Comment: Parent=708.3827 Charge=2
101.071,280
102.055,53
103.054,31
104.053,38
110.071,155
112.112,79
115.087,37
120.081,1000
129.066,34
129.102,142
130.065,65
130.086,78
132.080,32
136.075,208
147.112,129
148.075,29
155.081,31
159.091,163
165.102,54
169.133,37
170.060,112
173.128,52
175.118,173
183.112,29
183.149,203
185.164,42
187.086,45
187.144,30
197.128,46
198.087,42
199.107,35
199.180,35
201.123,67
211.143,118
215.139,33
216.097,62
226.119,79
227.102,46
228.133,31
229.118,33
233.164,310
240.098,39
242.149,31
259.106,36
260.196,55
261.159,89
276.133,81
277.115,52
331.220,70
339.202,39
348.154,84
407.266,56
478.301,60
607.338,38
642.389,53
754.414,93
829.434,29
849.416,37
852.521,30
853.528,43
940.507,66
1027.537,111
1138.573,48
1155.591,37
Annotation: 147.112 y1, 260.196 y2, 407.266 y3, 478.301 y4, 607.338 y5, 754.414 y6, 940.507 y8, 1027.537 y9, 1155.591 y10, 261.159 b2, 129.102 y1-H2O, 130.086 y1-NH3, 1138.573 b10-H2O, 233.164 a2, 348.154 int(FEA), 101.071 Q immonium, 102.055 E immonium, 120.081 F immonium
Best match: IFQSSVFEAFLK, 99%
Molecular formula: C69H102N14O18
Intensity explained: 49%

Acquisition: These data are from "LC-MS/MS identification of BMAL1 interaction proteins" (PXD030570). The sample was prepared from Homo sapiens. Digestion was done with trypsin. Spectra were recorded on Q Exactive using HCD fragmentation.